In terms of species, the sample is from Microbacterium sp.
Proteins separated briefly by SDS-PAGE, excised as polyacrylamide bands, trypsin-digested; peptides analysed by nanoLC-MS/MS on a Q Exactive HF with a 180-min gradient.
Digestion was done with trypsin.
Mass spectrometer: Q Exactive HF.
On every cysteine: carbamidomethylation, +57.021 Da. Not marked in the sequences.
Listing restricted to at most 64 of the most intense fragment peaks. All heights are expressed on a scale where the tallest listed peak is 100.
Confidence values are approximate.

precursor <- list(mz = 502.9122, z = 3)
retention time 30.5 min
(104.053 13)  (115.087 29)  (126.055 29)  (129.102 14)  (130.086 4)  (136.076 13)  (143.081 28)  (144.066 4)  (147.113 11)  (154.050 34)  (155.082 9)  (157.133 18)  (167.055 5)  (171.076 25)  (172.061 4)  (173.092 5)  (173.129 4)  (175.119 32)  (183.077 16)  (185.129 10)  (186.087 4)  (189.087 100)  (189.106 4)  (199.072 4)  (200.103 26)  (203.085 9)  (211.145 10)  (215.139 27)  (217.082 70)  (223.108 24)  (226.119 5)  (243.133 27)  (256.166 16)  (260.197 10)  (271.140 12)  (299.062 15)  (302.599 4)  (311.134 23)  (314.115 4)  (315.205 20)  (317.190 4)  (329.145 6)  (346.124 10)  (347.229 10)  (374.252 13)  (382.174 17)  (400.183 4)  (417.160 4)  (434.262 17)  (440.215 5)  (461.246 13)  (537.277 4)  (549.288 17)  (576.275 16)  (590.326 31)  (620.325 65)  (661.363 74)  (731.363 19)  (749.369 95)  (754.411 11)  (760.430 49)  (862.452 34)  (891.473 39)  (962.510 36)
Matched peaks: 175.119 (y1), 374.252 (y3), 590.326 (y5), 661.363 (y6), 760.430 (y7), 891.473 (y8), 962.510 (y9), 217.082 (b2), 346.124 (b3), 417.160 (b4), 537.277 (y10-NH3²⁺), 199.072 (b2-H2O), 189.087 (a2), 271.140 (internal AQA), 311.134 (internal EAQ-H2O), 329.145 (internal EAQ), 400.183 (internal EAQA), 104.053 (imm. M)
Sequence: SEEAQAMVASEAKR
Confidence in the match: high
Alternative assignments: none close
Modifications: none
Molecular formula: C60H103N19O24S
Share of listed intensity explained: 40%
Protein: 30S ribosomal protein S6 (rpsF, A0ACD4B662)
Precursor neutral mass: 1505.715 Da
Likely interfering peptide: AAIEADSSLK (2+), giving 143.081 (b2), 147.113 (y1), 256.166 (b3), 260.197 (y2), 347.229 (y3), 434.262 (y4), 549.288 (y5), 620.325 (y6), 749.369 (y7), 862.452 (y8)